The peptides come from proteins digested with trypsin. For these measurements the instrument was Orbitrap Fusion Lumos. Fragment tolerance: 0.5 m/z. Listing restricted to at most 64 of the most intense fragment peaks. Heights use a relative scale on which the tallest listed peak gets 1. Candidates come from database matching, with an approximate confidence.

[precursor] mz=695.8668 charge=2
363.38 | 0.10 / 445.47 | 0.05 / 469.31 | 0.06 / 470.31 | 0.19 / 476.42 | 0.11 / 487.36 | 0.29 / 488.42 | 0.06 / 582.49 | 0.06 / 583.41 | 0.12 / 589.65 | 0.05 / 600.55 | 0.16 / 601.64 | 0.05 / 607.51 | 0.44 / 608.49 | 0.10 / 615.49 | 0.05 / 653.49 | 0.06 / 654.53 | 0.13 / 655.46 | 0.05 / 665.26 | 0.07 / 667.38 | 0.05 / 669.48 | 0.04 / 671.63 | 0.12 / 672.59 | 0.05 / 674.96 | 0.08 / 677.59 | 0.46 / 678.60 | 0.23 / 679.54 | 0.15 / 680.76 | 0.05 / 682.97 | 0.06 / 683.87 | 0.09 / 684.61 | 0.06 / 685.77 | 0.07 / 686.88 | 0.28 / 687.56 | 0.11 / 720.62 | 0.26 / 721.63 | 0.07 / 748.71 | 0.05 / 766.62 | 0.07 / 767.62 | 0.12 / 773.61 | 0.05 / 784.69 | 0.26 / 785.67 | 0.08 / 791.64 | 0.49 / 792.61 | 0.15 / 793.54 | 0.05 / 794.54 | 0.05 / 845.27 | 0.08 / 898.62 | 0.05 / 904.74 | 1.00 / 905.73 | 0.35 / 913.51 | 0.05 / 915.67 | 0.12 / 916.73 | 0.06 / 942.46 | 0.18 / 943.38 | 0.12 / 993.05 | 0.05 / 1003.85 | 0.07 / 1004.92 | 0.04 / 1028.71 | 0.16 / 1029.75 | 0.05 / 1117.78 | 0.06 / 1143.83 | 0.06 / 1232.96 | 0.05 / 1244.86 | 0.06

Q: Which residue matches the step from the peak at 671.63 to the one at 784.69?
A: Observed difference: 113.06. Matching residue: leucine or isoleucine (L/I). Residue mass: 113.08.

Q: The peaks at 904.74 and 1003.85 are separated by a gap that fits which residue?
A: With a residue mass of 99.07, valine (V) matches the gap of 99.11.

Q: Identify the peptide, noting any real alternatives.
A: SADNVIAIMLDTK (prob. 0.99)

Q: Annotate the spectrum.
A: 904.74 = y8; 791.64 = y7; 607.51 = y5; 905.73 = y8 isotope; 487.36 = b5; 686.88 = precursor-H2O 2+; 720.62 = y6; 784.69 = b8; 470.31 = b5-NH3; 600.55 = b6; 1028.71 = b10; 792.61 = y7 isotope; 654.53 = b7-NH3; 915.67 = b9; 767.62 = b8-NH3; 671.63 = b7; 583.41 = b6-NH3; 476.42 = y4; 608.49 = y5 isotope; 363.38 = y3; 785.67 = b8 isotope; 721.63 = y6 isotope; 766.62 = b8-H2O; 1003.85 = y9; 582.49 = b6-H2O; 1143.83 = b11; 469.31 = b5-H2O; 916.73 = b9 isotope; 488.42 = b5 isotope; 653.49 = b7-H2O; 1117.78 = y10; 1244.86 = b12; 898.62 = b9-NH3; 672.59 = b7 isotope; 773.61 = y7-H2O; 1029.75 = b10 isotope; 601.64 = b6 isotope; 1232.96 = y11; 655.46 = b7-NH3 isotope; 1004.92 = y9 isotope

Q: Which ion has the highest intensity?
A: At m/z 904.74 the ion is y8, which denotes the last 8 residues (IAIMLDTK), charge 1+.